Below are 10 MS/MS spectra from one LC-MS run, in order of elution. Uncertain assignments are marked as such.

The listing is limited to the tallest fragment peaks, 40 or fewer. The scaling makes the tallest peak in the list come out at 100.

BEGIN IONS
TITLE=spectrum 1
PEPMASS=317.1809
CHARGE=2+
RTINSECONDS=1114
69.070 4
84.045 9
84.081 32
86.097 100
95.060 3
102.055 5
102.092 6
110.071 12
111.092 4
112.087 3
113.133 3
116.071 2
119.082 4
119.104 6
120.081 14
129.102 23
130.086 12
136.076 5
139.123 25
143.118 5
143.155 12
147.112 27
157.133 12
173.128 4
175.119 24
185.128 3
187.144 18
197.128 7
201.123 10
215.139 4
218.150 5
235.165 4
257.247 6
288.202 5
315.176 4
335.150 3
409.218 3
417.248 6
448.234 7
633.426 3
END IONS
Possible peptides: no confident match
Measured neutral mass: 632.347 Da

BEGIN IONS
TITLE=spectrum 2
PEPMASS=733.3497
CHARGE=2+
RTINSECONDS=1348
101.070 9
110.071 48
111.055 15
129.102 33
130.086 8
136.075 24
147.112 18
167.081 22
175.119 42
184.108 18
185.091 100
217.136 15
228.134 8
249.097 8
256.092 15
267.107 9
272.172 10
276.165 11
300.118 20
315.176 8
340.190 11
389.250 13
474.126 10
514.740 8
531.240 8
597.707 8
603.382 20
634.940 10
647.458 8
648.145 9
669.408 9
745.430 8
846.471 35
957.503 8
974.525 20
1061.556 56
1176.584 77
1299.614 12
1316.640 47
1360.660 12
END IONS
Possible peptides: no peptide assigned
Measured neutral mass: 1464.685 Da

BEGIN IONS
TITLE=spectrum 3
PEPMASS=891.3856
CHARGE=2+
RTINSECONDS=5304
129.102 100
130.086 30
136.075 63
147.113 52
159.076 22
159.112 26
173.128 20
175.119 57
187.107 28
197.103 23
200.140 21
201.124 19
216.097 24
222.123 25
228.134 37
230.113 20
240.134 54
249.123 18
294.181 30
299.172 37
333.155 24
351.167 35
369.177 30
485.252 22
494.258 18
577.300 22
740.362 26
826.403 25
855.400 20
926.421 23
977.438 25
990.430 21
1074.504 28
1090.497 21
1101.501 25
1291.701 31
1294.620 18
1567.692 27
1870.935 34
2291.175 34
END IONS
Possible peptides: not identified
Measured neutral mass: 1780.757 Da

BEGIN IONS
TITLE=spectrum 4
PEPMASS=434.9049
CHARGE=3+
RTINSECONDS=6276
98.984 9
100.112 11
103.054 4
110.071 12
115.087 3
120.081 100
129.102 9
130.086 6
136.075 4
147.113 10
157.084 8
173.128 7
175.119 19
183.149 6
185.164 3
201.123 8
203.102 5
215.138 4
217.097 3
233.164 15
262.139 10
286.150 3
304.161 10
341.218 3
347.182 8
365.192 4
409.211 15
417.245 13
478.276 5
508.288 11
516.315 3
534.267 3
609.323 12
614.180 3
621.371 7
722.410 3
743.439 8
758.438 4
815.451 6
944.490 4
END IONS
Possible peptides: no reliable match
Measured neutral mass: 1301.693 Da

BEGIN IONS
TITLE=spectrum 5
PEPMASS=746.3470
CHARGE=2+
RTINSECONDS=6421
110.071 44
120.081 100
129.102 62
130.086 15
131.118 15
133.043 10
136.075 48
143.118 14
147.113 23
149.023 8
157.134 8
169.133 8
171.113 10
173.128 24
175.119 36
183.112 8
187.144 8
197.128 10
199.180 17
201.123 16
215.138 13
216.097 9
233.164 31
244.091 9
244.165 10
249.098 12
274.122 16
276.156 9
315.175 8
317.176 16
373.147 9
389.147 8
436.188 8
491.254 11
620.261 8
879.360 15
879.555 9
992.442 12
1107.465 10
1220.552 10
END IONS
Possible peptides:
* KRHAENMAM[+15.9949]MEK (0.25)
* KRHAENM[+15.9949]AMMEK (0.20)
* KRHAENMAMM[+15.9949]EK (0.10)
The fragments leave the site open.
Measured neutral mass: 1490.679 Da
Ion assignments under the best match: H immonium 110.071 | y1-H2O 129.102 | y1-NH3 130.086 | y1 147.113 | y2 276.156

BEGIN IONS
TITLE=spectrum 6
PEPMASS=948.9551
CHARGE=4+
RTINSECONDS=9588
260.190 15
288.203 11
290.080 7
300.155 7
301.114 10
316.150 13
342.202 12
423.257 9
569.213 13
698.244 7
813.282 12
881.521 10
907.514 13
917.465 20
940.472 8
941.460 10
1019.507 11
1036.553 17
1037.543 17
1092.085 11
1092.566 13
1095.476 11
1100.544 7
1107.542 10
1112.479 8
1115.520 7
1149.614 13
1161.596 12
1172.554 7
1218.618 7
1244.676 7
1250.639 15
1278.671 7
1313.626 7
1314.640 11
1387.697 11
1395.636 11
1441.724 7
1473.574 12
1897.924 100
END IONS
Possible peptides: none found
Measured neutral mass: 3791.791 Da

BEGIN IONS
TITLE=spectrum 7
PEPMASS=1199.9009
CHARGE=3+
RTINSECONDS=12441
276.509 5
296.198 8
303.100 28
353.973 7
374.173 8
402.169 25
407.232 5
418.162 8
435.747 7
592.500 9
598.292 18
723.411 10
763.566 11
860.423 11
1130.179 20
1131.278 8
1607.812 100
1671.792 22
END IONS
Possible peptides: unidentified
Measured neutral mass: 3596.681 Da

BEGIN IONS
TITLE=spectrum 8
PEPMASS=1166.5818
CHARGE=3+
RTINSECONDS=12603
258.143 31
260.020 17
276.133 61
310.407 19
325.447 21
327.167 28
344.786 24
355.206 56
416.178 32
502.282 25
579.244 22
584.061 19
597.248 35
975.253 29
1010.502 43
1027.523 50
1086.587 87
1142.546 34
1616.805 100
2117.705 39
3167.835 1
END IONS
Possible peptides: no confident match
Measured neutral mass: 3496.724 Da

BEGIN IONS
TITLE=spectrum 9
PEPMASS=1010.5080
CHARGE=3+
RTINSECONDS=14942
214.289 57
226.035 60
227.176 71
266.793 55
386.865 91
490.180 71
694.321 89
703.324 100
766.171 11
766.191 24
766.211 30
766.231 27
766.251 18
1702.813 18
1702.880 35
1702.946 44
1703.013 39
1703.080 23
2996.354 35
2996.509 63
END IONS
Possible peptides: no reliable match
Measured neutral mass: 3028.502 Da

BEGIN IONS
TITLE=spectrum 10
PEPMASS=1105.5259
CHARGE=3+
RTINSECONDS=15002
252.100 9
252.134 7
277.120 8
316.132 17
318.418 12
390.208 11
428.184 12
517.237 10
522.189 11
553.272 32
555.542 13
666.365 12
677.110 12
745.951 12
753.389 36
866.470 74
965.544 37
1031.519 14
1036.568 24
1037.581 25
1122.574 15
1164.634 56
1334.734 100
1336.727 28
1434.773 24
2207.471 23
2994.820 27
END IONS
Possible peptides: no confident match
Measured neutral mass: 3313.556 Da

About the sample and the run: Organism of origin: Schistosoma mansoni. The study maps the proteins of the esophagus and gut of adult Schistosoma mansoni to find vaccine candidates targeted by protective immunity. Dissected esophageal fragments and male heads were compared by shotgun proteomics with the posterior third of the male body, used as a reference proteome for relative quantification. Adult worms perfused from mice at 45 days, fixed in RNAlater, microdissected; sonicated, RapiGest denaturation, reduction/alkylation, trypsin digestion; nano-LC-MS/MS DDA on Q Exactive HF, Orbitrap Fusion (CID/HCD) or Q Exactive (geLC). Enzyme: trypsin.